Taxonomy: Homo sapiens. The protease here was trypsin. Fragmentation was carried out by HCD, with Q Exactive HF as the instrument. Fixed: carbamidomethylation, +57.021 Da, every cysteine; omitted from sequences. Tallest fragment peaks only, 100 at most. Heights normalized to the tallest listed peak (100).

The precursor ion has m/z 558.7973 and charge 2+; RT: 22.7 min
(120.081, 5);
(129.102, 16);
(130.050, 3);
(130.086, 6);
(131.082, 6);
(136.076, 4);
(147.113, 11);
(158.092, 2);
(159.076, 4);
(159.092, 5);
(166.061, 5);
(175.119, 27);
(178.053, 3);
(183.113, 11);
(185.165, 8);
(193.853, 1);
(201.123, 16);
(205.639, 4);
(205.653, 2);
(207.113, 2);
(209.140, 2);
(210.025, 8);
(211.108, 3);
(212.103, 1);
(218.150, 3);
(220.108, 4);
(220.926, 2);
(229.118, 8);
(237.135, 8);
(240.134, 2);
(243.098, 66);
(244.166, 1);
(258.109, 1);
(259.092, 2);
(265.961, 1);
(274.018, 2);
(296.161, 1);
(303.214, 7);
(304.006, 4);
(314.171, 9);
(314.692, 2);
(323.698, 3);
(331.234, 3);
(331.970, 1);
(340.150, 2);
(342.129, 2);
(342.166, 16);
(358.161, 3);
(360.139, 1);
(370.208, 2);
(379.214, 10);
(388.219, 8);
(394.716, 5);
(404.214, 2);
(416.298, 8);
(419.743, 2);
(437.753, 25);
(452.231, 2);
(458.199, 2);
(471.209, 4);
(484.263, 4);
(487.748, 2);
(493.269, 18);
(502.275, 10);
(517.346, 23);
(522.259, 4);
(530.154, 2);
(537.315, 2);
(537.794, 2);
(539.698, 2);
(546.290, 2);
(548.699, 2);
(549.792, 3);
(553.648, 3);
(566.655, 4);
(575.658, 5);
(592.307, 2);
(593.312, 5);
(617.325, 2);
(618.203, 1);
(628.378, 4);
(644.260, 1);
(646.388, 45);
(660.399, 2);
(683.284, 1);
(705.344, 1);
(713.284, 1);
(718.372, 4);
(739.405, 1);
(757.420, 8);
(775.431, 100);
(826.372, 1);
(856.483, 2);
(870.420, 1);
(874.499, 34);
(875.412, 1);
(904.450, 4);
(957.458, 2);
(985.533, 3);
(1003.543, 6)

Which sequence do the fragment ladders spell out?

Precursor (2+) at m/z 558.7973: neutral mass 1115.580 Da.

y ions, from the C-terminus, starting at water plus a proton (19.018):
y1 175.119: +156.101 = R
y2 303.214: +128.095 = K
y3 416.298: +113.084 = L/I
y4 517.346: +101.048 = T
y5 646.388: +129.042 = E
y6 775.431: +129.043 = E
y7 874.499: +99.068 = V
y8 1003.543: +129.044 = E
Gap from the last y ion to MH+: 113.04 = A with the terminal +42.01

The b series is read from the N-terminus and starts from a proton (1.007):
b2 243.098: +242.091 = a gap that may be N + Q (this step gives no order)
b3 342.166: +99.068 = V
b4 471.209: +129.043 = E

The assignment is [+42.0106]-AEVEETLKR, and calculation gives its mass as 1115.582 Da. The steps do not tell L from I, so the letters chosen there are not shown by the ladders.

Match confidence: very strong
Annotated peaks: y1-NH3 at 158.092, y1 at 175.119, EV-CO internal at 201.123, EV-H2O internal at 211.108, EV internal at 229.118, b2 at 243.098, EE internal at 259.092, y2 at 303.214, a3 at 314.171, y5-H2O(2+) at 314.692, y5(2+) at 323.698, EVE-H2O internal at 340.150, EET-H2O internal at 342.129, b3 at 342.166, EVE internal at 358.161, EET internal at 360.139, y6-H2O(2+) at 379.214, y6(2+) at 388.219, y3 at 416.298, y7(2+) at 437.753, b4 at 471.209, y8-H2O(2+) at 493.269, y8(2+) at 502.275, y4 at 517.346, prec-H2O(2+) at 549.792, y5-H2O at 628.378, y5 at 646.388, b6-H2O at 683.284, y6-H2O at 757.420, y6 at 775.431, y7-H2O at 856.483, y7 at 874.499, y8-H2O at 985.533, y8 at 1003.543